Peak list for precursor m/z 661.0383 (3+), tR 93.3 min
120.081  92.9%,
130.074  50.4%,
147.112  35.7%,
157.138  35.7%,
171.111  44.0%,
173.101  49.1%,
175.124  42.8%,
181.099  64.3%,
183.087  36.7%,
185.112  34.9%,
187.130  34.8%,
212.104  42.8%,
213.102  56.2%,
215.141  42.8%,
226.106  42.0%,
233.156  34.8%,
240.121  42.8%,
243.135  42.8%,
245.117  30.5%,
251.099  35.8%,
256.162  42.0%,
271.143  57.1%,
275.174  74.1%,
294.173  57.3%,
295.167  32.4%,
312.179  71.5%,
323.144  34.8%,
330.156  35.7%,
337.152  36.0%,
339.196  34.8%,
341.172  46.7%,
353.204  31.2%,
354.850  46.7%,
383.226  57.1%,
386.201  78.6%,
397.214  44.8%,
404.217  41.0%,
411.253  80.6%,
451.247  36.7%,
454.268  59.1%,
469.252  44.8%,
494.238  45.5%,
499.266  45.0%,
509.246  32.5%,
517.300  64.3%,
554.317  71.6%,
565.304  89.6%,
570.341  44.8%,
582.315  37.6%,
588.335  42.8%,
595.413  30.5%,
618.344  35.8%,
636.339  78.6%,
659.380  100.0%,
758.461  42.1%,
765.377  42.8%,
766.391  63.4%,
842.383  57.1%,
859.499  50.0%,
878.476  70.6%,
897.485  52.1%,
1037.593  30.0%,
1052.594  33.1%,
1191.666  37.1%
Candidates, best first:
* VGNPTIVALEQTVAALEGAK [0.90]
Calculated mass: 1980.0892 Da
Mass error: +2.0 ppm
Backbone bonds with an ion: 11 of 19
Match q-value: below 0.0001
Order not fixed by the main ion series: V1-N3, P4-T5, V7-Q11, G18-A19
What each peak is: [(147.112, "y1"), (271.143, "b3"), (275.174, "y3"), (386.201, "y4-H2O"), (404.217, "y4"), (469.252, "b5"), (517.300, "y5"), (565.304, "b6-NH3"), (582.315, "b6"), (588.335, "y6"), (659.380, "y7"), (758.461, "y8"), (859.499, "y9")]

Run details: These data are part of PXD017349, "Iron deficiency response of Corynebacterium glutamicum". Sampled organism(s): Corynebacterium glutamicum ATCC 13032. Digestion protease: trypsin. The instrument in this experiment was TripleTOF 6600.